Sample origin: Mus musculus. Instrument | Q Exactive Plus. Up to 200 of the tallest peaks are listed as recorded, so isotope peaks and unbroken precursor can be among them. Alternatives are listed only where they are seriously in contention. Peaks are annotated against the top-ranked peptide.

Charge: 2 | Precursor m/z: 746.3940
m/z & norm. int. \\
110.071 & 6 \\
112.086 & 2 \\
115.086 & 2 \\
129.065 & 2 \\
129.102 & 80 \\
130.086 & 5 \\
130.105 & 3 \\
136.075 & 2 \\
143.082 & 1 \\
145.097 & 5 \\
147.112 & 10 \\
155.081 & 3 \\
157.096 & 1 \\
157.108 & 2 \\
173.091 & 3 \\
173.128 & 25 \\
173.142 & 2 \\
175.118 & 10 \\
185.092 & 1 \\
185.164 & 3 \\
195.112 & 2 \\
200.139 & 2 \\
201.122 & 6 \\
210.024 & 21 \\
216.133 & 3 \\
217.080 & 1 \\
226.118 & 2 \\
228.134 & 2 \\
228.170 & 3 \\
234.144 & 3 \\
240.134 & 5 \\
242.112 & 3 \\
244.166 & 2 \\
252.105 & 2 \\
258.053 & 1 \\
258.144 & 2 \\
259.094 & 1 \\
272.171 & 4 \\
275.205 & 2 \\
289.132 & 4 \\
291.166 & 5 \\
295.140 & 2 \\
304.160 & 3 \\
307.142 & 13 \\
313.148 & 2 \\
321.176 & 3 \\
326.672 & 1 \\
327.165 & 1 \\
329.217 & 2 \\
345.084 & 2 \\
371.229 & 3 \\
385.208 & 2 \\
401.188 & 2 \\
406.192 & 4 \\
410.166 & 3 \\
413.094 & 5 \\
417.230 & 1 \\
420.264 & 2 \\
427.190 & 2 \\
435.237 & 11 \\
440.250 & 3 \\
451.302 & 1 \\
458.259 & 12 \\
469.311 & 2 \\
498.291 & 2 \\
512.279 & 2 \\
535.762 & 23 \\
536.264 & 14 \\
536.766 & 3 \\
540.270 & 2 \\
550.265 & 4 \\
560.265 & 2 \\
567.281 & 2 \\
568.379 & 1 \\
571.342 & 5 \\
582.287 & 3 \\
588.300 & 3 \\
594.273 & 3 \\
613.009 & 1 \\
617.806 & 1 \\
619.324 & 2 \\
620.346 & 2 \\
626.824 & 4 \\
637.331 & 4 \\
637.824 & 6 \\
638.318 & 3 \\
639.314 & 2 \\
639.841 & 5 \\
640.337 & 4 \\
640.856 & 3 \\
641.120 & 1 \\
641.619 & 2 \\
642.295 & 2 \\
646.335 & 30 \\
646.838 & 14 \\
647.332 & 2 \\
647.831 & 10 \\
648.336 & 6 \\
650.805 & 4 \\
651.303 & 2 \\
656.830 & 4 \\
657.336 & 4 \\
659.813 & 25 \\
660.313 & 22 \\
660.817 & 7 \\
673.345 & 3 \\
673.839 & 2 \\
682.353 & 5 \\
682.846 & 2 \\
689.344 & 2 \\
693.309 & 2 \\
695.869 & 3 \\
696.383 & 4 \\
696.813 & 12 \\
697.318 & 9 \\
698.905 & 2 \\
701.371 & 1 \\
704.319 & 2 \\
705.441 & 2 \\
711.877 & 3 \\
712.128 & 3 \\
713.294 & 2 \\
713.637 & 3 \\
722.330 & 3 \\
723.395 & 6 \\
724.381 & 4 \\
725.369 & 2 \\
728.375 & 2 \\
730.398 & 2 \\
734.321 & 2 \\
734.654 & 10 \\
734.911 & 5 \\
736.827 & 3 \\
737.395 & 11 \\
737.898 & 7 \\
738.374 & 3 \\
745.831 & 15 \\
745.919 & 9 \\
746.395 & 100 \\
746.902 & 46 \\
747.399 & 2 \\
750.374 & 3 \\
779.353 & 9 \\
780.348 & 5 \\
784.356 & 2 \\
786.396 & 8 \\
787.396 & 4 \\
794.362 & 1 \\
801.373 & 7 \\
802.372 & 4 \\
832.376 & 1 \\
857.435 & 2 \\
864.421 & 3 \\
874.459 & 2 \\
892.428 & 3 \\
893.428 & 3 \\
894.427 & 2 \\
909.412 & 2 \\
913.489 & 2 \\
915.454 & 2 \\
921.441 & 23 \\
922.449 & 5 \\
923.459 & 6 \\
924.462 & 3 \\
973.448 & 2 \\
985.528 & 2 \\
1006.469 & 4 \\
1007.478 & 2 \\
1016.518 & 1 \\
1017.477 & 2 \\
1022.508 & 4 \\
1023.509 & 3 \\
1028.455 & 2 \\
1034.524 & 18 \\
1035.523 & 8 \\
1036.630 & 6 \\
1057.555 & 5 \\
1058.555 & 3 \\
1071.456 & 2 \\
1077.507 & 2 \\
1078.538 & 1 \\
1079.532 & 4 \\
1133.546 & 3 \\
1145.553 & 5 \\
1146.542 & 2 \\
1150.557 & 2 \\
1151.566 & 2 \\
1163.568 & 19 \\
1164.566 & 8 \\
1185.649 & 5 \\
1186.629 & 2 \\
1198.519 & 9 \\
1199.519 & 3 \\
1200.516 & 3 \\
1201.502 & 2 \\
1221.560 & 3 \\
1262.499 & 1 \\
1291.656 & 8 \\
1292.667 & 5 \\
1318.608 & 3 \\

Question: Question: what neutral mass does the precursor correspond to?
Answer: Mass (neutral) 1490.773 Da, computed as (m/z − 1.00728) × 2.

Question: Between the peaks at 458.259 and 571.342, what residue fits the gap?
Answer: For a gap of 113.083, the match is leucine or isoleucine (L/I), with residue mass 113.084.

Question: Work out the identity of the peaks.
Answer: 147.112 -> y1 | 307.142 -> y2 | 435.237 -> y3 | 550.265 -> y4 | 750.374 -> y6 | 864.421 -> y7 | 921.441 -> y8 | 1034.524 -> y9 | 1163.568 -> y10 | 582.287 -> y10++ | 1291.656 -> y11 | 646.335 -> y11++ | 695.869 -> y12++ | 201.122 -> b2 | 329.217 -> b3 | 458.259 -> b4 | 571.342 -> b5 | 1057.555 -> b10 | 1185.649 -> b11 | 673.345 -> b12++ | 129.102 -> y1-H2O | 130.086 -> y1-NH3 | 289.132 -> y2-H2O | 417.230 -> y3-H2O | 1016.518 -> y9-H2O | 1145.553 -> y10-H2O | 1146.542 -> y10-NH3 | 637.331 -> y11-H2O++ | 637.824 -> y11-NH3++ | 440.250 -> b4-H2O | 173.128 -> a2 | 746.395 -> p++ | 371.229 -> int. KEL | 130.105 -> y1-H2O isotope | 638.318 -> y11-NH3++ isotope | 646.838 -> y11++ isotope | 647.332 -> y11++ 2nd isotope | 673.839 -> b12++ isotope | 746.902 -> p++ isotope | 747.399 -> p++ 2nd isotope | 922.449 -> y8 isotope | 1035.523 -> y9 isotope | 1058.555 -> b10 isotope | 1164.566 -> y10 isotope | 1292.667 -> y11 isotope

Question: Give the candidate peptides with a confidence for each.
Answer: TVKELGNSLDKC(+57.02)K, confident, 99%

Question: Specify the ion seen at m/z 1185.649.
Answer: At m/z 1185.649: b11, corresponding to the first 11 residues (TVKELGNSLDK), charge 1+.

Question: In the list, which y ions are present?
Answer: y1, y2, y3, y4, y6, y7, y8, y9, y10, y11 and y12.